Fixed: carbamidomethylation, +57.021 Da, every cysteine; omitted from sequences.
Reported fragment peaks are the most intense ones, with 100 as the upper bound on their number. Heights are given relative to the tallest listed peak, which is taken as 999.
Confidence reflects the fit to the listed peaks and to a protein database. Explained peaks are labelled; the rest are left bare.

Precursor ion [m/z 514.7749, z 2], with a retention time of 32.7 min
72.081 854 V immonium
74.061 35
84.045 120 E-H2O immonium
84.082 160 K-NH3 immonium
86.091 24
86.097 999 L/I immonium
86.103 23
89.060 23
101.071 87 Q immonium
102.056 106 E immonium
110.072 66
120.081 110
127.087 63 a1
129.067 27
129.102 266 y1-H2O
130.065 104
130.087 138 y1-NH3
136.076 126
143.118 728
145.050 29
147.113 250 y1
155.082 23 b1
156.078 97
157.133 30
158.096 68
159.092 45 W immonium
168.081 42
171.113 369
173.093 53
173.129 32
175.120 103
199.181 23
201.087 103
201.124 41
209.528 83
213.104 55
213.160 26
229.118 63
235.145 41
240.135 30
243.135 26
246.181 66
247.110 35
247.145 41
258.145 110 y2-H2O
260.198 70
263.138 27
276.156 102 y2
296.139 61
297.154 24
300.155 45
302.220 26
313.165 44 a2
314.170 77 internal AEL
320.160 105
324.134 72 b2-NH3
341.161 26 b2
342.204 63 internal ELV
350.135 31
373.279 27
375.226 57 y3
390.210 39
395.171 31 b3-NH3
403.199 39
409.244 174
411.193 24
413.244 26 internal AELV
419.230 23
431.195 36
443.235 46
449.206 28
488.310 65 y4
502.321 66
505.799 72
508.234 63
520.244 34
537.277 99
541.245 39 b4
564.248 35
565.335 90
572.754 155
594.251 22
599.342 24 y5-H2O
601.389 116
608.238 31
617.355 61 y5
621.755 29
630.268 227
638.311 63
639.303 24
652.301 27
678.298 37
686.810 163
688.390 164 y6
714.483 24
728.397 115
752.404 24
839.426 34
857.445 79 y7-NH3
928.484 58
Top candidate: [Delta:H(2)C(2)]-QWAELVEK (fairly confident)
Modified residues: an acetaldehyde adduct on the N-terminus; Precursor error: +1.4 ppm; Matched intensity: 45%; Bond coverage: 7 of 7; Measured neutral mass: 1027.535 Da; Residues the ladder does not order: none

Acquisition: The sample analysed here came from Ursus arctos arctos. Sample details: material: blood plasma (EDTA); extract: 50K MWCO filter permeate. Protein cleavage by trypsin. The spectra come from Q Exactive HF, and fragmentation was by HCD.